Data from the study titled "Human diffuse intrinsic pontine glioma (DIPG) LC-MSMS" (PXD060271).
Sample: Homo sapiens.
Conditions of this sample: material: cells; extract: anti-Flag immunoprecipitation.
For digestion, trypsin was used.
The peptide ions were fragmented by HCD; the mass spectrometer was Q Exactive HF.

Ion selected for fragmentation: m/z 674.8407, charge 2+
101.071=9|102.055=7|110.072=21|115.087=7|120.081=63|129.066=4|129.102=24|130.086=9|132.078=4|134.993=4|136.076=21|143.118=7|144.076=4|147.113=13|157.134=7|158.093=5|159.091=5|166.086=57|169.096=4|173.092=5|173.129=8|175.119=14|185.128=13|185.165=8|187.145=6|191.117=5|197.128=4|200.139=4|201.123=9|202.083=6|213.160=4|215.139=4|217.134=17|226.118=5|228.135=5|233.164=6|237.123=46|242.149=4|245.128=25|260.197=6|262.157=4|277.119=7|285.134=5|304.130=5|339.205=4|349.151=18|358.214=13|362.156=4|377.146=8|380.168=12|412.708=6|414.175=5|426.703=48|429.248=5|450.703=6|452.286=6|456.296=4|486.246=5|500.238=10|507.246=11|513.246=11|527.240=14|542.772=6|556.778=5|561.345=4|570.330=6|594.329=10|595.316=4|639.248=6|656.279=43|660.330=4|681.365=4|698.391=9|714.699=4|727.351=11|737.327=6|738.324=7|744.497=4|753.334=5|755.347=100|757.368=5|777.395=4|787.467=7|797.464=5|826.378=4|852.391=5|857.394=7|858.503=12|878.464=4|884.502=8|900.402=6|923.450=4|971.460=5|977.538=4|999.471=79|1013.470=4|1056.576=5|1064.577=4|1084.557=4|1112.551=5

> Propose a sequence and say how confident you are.
NQHFEVPFIAF (near certain, 99%)

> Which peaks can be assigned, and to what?
- 101.071: Q immonium
- 102.055: E immonium
- 110.072: H immonium
- 120.081: F immonium
- 157.134: int(IA-CO)
- 166.086: y(1)
- 185.128: int(IA)
- 197.128: int(VP)
- 217.134: int(PF-CO)
- 237.123: y(2)
- 245.128: int(PF)
- 277.119: int(FE)
- 285.134: int(HF)
- 358.214: int(PFI)
- 362.156: b(3)-H2O
- 380.168: b(3)
- 414.175: int(HFE)
- 426.703: b(7)^2
- 429.248: int(PFIA)
- 500.238: b(8)^2
- 513.246: int(HFEV)
- 527.240: b(4)
- 556.778: b(9)^2
- 594.329: y(5)
- 639.248: b(5)-NH3
- 656.279: b(5)
- 727.351: a(6)
- 738.324: b(6)-NH3
- 755.347: b(6)
- 999.471: b(8)
- 1084.557: a(9)
- 1112.551: b(9)

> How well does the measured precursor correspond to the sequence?
m/z calculated: 674.8379. Resulting error: +4.2 ppm.

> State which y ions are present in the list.
y1, y2 and y5.

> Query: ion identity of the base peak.
For m/z 755.347, the assignment is b(6): the first 6 residues (NQHFEV), charge 1+.

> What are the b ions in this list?
b3, b4, b5, b6, b7, b8 and b9.